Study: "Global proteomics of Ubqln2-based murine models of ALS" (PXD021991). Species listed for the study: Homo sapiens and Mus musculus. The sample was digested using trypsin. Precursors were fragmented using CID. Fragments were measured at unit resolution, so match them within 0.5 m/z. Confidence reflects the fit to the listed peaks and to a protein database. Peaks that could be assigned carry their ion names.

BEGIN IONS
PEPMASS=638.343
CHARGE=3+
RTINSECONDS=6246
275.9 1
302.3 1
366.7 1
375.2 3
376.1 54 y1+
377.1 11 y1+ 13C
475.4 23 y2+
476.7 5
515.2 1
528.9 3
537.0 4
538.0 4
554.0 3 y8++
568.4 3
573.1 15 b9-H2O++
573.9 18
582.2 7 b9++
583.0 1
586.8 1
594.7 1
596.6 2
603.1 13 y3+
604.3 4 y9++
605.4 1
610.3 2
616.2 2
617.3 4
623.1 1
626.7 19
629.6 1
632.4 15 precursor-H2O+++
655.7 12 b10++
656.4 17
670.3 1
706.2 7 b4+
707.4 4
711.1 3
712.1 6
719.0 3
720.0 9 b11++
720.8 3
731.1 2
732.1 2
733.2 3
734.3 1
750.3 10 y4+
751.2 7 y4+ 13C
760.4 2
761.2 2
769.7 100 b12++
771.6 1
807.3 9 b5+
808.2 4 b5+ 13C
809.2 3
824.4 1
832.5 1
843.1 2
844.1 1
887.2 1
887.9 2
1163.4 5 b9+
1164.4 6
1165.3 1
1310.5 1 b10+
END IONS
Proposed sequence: [TMT6plex]-DETMTPSTAFQVK[TMT6plex] (firm, 99%)
Modified residues: a TMT 6/10/11-plex tag on the N-terminus and a TMT 6/10/11-plex tag on K13
Monoisotopic mass: 1912.0018 Da
Share of listed intensity explained: 67%
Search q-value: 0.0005
Taxon: Mus musculus